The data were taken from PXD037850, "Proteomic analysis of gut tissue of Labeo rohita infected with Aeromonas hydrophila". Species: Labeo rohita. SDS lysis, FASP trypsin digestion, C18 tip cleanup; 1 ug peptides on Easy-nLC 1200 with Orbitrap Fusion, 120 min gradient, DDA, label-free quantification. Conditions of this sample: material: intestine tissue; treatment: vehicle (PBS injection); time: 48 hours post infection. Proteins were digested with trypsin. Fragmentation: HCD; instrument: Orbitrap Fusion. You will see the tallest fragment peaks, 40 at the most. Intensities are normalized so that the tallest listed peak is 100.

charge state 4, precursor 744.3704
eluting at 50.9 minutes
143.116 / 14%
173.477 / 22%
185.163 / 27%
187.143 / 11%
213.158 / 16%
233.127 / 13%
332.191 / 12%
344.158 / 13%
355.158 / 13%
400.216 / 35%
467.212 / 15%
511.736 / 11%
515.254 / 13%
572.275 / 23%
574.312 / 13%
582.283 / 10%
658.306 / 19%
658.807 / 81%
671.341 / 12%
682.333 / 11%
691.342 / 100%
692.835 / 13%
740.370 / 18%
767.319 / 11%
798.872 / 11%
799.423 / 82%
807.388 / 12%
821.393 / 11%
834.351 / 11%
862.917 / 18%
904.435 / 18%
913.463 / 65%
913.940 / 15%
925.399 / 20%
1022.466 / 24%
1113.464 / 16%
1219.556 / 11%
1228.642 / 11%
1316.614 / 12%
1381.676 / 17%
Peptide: IVQTYH(cam)VNMAGTNPYTTINPQEINAK (30%)
Observed mass: 2973.452 Da
Labelled peaks:
799.423 b6
913.463 y8
400.216 b6²⁺
185.163 a2
572.275 b9²⁺
1381.676 y24²⁺
213.158 b2
355.158 internal PQE
574.312 y5
332.191 y3
1228.642 y11
582.283 internal PQEIN